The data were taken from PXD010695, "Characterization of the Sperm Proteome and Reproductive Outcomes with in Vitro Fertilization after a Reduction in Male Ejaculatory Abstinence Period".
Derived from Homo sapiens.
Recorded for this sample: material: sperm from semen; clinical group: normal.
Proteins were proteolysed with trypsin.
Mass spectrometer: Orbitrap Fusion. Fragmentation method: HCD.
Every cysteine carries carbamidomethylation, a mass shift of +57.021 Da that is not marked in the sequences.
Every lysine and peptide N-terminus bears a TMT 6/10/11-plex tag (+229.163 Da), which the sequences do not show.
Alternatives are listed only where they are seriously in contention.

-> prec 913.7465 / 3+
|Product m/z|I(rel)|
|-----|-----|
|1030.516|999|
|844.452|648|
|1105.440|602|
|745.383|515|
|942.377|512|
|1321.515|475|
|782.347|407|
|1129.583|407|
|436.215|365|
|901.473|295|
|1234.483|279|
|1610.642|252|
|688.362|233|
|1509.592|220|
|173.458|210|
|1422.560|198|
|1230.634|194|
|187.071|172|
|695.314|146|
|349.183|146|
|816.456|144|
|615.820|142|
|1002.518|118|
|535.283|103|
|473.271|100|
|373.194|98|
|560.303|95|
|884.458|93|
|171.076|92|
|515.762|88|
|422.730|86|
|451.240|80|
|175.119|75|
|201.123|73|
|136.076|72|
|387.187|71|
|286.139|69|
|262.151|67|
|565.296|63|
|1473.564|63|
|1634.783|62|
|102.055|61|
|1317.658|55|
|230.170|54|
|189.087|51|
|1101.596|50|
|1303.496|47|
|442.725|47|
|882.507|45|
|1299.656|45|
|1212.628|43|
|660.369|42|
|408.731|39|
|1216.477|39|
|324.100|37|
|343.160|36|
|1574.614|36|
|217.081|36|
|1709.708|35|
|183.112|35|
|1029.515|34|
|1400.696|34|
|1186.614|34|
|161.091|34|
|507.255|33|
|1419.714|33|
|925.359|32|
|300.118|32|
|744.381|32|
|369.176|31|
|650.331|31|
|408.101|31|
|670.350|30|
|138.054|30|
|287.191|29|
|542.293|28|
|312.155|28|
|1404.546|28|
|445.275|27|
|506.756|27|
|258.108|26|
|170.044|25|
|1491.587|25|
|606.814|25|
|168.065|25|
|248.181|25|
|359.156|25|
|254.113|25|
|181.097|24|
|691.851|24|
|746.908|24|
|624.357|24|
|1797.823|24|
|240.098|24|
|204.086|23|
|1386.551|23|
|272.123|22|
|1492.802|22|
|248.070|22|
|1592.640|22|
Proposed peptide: GWSQGVGEVTSTSEYCSCVSSSR
Confidence: very strong, 99%
Elemental formula: C109[13C]4H176N31[15N]O43S2 | Theoretical neutral mass: 2738.2115 Da | Error: +2.3 ppm | Matched intensity: 83% | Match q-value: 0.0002 | Protein match: Protein FAM170A (FAM170A, A1A519)
Explained peaks: 102.055: imm. E, 136.076: imm. Y, 161.091: internal-TS-CO, 171.076: internal-TS-H2O, 175.119: y1, 183.112: internal-VT-H2O, 187.071: internal-GE, 189.087: internal-TS, 201.123: internal-VT, 217.081: internal-SE, 230.170: whole tag, 248.070: internal-CS, 262.151: y2, 286.139: internal-VGE, 287.191: b1, 324.100: internal-YC, 343.160: internal-GVGE, 349.183: y3, 387.187: internal-GEVT, 408.101: internal-CSC, 436.215: y4, 445.275: a2, 473.271: b2, 535.283: y5, 542.293: b3-H2O, 560.303: b3, 660.369: a4, 670.350: b4-H2O, 688.362: b4, 695.314: y6, 745.383: b5, 782.347: y7, 816.456: a6, 844.452: b6, 901.473: b7, 942.377: y8, 1002.518: a8, 1030.516: b8, 1101.596: a9, 1105.440: y9, 1129.583: b9, 1212.628: b10-H2O, 1216.477: y10-H2O, 1230.634: b10, 1234.483: y10, 1299.656: b11-H2O, 1303.496: y11-H2O, 1317.658: b11, 1321.515: y11, 1400.696: b12-H2O, 1404.546: y12-H2O, 1422.560: y12, 1491.587: y13-H2O, 1509.592: y13, 1592.640: y14-H2O, 1610.642: y14, 1634.783: b14, 1709.708: y15